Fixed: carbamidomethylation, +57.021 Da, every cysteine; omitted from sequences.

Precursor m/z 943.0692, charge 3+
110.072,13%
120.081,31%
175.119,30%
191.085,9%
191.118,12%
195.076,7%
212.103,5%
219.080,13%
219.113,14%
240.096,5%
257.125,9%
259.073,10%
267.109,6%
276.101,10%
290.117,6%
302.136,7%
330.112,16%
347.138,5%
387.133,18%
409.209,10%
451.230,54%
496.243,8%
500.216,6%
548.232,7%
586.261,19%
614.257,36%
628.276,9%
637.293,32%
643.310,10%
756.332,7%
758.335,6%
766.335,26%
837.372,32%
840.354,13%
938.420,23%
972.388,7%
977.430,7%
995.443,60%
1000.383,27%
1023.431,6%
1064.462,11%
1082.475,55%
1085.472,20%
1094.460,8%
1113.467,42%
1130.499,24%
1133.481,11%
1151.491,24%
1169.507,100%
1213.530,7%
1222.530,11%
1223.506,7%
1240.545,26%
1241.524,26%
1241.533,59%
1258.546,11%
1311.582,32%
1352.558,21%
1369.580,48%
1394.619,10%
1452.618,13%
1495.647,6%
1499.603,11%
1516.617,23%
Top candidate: FAEEHPECLQQM[Oxidation]AASSGTAEADFER (confidence 0.99)
Molecular formula: C117H175N33O45S2
Calculated monoisotopic mass: 2826.1861 Da
Precursor mass error: -0.1 ppm
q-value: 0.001
Neutral mass: 2826.186 Da
Peak assignments:
| m/z | ion |
|---|---|
| 175.119 | y1 |
| 451.230 | y3 |
| 637.293 | y5 |
| 766.335 | y6 |
| 837.372 | y7 |
| 938.420 | y8 |
| 995.443 | y9 |
| 1082.475 | y10 |
| 1169.507 | y11 |
| 1240.545 | y12 |
| 1311.582 | y13 |
| 219.113 | b2 |
| 614.257 | b5 |
| 840.354 | b7 |
| 1000.383 | b8 |
| 1113.467 | b9 |
| 1241.524 | b10 |
| 1369.580 | b11 |
| 1516.617 | b12 |
| 977.430 | y9-H2O |
| 1064.462 | y10-H2O |
| 1151.491 | y11-H2O |
| 1222.530 | y12-H2O |
| 1394.619 | y14-CH4SO |
| 548.232 | b9-H2O^2+ |
| 1223.506 | b10-H2O |
| 1352.558 | b11-NH3 |
| 1452.618 | b12-CH4SO |
| 1499.603 | b12-NH3 |
| 191.118 | a2 |
| 586.261 | a5 |
| 972.388 | a8 |
| 1085.472 | a9 |
| 1213.530 | a10 |
| 191.085 | internal-M[Oxidation]A-CO |
| 219.080 | internal-M[Oxidation]A |
| 257.125 | internal-QQ |
| 267.109 | internal-EH |
| 276.101 | internal-QM[Oxidation] |
| 290.117 | internal-M[Oxidation]AA |
| 302.136 | internal-TAE |
| 347.138 | internal-QM[Oxidation]A |
| 387.133 | internal-PEC |
| 500.216 | internal-PECL |
| 628.276 | internal-PECLQ |
| 756.332 | internal-PECLQQ |
| 110.072 | H immonium |
| 120.081 | F immonium |

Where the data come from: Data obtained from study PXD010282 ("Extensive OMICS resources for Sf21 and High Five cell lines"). The study's record names Spodoptera frugiperda and Trichoplusia ni. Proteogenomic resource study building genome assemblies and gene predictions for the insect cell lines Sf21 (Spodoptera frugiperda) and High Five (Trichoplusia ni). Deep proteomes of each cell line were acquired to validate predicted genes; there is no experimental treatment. The sample: strain: Sf21; material: cells; extract: tryptic peptides, high pH reversed-phase prefractionated; method: MaxQuant Andromeda peak list, HCD FTMS. Protease for the digest: trypsin. Fragment peaks have been charge-reduced to 1+ wherever their charge could be determined.